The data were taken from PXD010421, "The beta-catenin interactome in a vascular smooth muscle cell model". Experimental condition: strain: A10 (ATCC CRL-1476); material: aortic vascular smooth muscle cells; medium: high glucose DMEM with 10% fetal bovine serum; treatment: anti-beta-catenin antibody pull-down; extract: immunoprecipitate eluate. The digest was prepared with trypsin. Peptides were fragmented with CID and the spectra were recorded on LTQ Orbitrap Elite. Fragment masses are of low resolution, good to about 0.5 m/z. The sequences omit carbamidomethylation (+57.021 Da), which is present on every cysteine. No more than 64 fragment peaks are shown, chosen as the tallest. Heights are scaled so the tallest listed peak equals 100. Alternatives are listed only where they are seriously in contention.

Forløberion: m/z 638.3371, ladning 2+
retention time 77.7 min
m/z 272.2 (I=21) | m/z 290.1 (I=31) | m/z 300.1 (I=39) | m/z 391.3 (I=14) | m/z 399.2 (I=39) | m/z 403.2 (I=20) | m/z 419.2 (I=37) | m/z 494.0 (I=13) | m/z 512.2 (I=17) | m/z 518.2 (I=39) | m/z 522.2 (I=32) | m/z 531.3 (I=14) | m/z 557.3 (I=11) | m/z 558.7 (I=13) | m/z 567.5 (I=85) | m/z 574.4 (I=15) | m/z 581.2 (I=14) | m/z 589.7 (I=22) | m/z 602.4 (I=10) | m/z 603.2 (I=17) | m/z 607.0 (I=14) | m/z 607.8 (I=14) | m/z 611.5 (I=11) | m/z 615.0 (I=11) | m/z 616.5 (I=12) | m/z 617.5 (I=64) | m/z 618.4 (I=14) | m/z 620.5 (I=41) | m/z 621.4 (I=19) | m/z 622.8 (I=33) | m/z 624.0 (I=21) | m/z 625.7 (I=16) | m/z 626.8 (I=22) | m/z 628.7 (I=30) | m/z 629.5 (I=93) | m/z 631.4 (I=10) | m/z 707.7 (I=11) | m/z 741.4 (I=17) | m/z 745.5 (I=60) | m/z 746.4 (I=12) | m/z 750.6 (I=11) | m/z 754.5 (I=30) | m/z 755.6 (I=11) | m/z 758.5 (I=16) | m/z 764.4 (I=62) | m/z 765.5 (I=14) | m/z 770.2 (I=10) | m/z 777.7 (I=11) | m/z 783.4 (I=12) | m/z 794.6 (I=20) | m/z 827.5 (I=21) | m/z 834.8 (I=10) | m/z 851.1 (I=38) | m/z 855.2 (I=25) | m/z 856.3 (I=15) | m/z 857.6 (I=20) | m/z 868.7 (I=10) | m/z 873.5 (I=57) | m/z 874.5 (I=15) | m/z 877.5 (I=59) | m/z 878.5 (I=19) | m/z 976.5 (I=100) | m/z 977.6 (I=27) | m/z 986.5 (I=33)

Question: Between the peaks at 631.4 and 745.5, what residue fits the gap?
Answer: Between the peaks lies a gap of 114.1, matching asparagine (N), for which the residue mass is 114.0.

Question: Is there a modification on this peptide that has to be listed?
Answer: No, nothing to report.

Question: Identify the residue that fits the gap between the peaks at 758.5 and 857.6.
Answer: The spacing of 99.1 matches valine (V), whose residue mass is 99.1.

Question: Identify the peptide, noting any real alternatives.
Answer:
1) AAFLQNLVEDR, 99%

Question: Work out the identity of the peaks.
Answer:
y3: 419.2
y4: 518.2
y5: 631.4
y6: 745.5
y7: 873.5
y8: 986.5
y8++: 494.0
y9++: 567.5
b4: 403.2
b5: 531.3
b7: 758.5
b8: 857.6
b7-NH3: 741.4
b3-H2O or y2-H2O: 272.2
y2 or b3: 290.1
precursor-H2O++: 629.5
y6 iso1: 746.4
y7 iso1: 874.5

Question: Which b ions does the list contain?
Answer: b4, b5, b7 and b8.

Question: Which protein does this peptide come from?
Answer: SEC24 homolog A, COPII coat complex component (Sec24a, D3ZZA8), residues 1059 to 1069.

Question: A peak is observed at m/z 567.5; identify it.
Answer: Ion: y9++. m/z: 567.5. Corresponds to the last 9 residues (FLQNLVEDR), charge 2+.